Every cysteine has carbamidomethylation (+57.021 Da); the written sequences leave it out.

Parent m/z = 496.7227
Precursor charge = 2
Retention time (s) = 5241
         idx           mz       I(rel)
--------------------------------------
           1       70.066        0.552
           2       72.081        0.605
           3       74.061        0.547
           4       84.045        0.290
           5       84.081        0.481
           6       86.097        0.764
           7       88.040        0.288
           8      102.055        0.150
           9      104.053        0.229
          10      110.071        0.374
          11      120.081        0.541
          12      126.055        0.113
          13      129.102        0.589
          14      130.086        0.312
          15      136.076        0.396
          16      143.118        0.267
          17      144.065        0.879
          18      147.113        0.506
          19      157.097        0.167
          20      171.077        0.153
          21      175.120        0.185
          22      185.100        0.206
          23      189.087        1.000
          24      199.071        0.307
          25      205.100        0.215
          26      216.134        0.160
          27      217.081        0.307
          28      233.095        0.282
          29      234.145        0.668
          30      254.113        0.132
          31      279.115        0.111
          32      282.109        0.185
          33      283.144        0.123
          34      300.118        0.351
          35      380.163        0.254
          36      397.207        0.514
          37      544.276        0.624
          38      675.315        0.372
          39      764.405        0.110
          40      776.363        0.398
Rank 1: DTTMFYSK
Match confidence: high, 99%
Elemental formula: C44H65N9O15S
Theoretical neutral mass: 991.4321 Da
From protein: Glyoxalase domain-containing protein 5 (GLOD5, A6NK44)
Organism: Homo sapiens
Precursor neutral mass: 991.431 Da
Residues whose order the peaks leave open: D1-T2
Explained peaks:
147.113 y1
234.145 y2
397.207 y3
544.276 y4
675.315 y5
776.363 y6
217.081 b2
129.102 y1-H2O
130.086 y1-NH3
216.134 y2-H2O
199.071 b2-H2O
300.118 b3-H2O
88.040 a1
189.087 a2
205.100 TM-CO internal
233.095 TM internal
279.115 MF internal
380.163 TMF internal
74.061 immonium T
84.081 immonium K-NH3
104.053 immonium M
120.081 immonium F
136.076 immonium Y

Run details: The sample comes from Homo sapiens. Conditions of this sample: material: high-grade serous ovarian tumour tissue; clinical group: high-grade serous ovarian cancer. Proteolytic enzyme: trypsin. Fragmentation was carried out by HCD.